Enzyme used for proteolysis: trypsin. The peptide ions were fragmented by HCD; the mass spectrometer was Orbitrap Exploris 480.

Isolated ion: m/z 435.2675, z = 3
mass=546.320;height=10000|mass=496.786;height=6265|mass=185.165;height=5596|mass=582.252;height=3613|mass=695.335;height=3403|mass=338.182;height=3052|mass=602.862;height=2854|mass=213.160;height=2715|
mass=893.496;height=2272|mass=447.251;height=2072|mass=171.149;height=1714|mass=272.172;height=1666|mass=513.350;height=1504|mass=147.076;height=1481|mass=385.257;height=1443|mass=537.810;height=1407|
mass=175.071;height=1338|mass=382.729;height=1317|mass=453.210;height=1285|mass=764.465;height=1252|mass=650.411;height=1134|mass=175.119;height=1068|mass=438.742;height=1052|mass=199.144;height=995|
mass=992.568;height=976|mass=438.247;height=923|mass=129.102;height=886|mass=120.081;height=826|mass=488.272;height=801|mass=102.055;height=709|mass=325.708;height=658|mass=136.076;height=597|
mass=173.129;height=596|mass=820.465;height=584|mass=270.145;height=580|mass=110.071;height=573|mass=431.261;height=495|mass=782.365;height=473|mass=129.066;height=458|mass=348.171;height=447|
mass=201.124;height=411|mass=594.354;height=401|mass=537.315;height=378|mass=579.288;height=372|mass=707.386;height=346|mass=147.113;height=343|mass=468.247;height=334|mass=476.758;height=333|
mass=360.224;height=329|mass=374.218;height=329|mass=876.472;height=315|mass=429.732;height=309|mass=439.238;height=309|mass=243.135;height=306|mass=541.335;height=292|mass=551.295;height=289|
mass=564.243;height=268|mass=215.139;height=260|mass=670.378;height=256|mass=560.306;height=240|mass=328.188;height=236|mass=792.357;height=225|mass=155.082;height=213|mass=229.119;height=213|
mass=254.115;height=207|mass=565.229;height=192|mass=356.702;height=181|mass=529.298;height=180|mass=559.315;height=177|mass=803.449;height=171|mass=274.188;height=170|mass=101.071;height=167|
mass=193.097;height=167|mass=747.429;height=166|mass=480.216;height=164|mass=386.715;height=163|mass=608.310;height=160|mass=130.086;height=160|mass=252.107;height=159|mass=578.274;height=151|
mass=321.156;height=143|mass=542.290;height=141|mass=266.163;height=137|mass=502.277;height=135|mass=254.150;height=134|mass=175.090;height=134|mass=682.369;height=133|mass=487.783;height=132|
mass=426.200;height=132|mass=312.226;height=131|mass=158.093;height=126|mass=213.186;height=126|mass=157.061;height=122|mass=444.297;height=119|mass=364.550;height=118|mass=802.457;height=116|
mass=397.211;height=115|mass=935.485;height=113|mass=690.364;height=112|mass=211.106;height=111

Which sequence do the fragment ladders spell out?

Precursor at m/z 435.2675 and 3+, hence neutral mass 1302.781 Da.

Stepping through the y ions from the C-terminus, beginning from water plus a proton (19.018):
y1 175.119: +156.101 = R
y2 272.172: +97.053 = P
y3 385.257: +113.085 = L/I
y4 513.350: +128.093 = K
y5 650.411: +137.061 = H
y7 893.496: +243.085 = a gap consistent with D + Q, or E + N, or G + W
y8 992.568: +99.072 = V
Whole peptide (MH+) minus the last y ion: 311.22 = a gap (residues unknown)

From the N-terminus, the b series, with one proton (1.007) as its origin:
b2 213.160: +212.153 = a gap consistent with L/I + V
b3 312.226: +99.066 = V

Together the steps give <212.153>VV<243.085>HKLPR, with each open stretch written as its mass. L = Leu or Ile.

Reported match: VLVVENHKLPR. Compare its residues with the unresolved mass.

212.153 Da is VL, whose residues add up to 212.152.
243.085 Da is EN, whose residues add up to 243.086.
The whole peptide comes to 1302.777 Da, against 1302.781 measured.

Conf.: 0.99
Fragment assignments: 546.320 y9++, 496.786 y8++, 185.165 a2+, 602.862 y10++, 213.160 b2+, 893.496 y7+, 447.251 y7++, 171.149 int VV-CO, 272.172 y2+, 513.350 y4+, 385.257 y3+, 537.810 y9-NH3++, 382.729 y6++, 650.411 y5+, 175.119 y1+, 438.742 y7-NH3++, 199.144 int VV, 992.568 y8+, 438.247 y7-H2O++, 488.272 y8-NH3++, 102.055 immonium E, 325.708 y5++, 110.071 immonium H, 201.124 int VE-CO, 594.354 y10-NH3++, 537.315 y9-H2O++, 374.218 y6-NH3++, 876.472 y7-NH3+, 328.188 int VVE, 229.119 int VE, 747.429 y6-NH3+, 252.107 int NH, 266.163 int HK, 487.783 y8-H2O++, 312.226 b3+, 158.093 y1-NH3+, 364.550 y9+++, 211.106 int VE-H2O
Likely also present: SSLEDYR, 2+, precursor 435.20. Ions: 175.071 b2+, 338.182 y2+, 453.210 y3+, 582.252 y4+, 695.335 y5+, 782.365 y6+